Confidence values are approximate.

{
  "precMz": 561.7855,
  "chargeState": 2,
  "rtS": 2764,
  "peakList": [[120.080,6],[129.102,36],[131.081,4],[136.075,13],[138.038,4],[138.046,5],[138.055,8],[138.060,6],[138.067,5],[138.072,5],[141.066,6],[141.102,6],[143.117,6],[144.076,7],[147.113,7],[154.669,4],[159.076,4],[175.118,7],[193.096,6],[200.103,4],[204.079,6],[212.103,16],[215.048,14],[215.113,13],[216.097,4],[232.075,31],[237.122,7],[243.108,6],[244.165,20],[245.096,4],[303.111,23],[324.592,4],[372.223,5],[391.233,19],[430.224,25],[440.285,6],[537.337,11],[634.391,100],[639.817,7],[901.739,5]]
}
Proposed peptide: AC(+57.02)AADPPPVPK (confidence 0.99)
Error: +2.2 ppm
Matched intensity: 55%
Backbone bonds with an ion: 7 of 10
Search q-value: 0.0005
Observed mass: 1121.556 Da
Residues the ladder does not order: A1-C2, A4-D5, P8-V9
Peaks accounted for: y1-H2O at 129.102, y1 at 147.113, a2 at 204.079, b2 at 232.075, y2 at 244.165, b3 at 303.111, int(PPPV) at 391.233, y4 at 440.285, y5 at 537.337, y6 at 634.391

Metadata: Sample: Triticum aestivum. Sample details: material: leaf. Proteins were subjected to digestion with trypsin. Instrument: Orbitrap Fusion.